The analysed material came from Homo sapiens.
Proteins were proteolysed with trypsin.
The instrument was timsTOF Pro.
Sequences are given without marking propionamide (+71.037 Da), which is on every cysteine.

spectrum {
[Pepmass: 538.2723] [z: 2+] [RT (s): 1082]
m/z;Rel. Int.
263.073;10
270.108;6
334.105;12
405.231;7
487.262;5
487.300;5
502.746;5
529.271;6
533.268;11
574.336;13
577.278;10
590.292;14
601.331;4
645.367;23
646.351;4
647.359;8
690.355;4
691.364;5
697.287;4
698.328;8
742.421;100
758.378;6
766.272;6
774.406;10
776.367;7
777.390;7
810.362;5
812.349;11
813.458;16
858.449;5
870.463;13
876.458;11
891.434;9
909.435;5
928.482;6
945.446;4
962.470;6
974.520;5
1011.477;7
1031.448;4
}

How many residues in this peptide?
11 residues.

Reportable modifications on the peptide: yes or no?
Yes, report oxidation on M1.

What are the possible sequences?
{"M(ox)DAPASAAAVR": "high"}

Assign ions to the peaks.
- 263.07: b2
- 270.11: b3-CH4SO
- 334.11: b3
- 487.30: y5
- 574.34: y6
- 645.37: y7
- 742.42: y8
- 813.46: y9
- 928.48: y10

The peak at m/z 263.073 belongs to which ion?
The annotation at m/z 263.073 is b2, which stands for the first 2 residues (MD), charge 1+.

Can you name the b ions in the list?
b2 and b3.

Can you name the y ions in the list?
y5, y6, y7, y8, y9 and y10.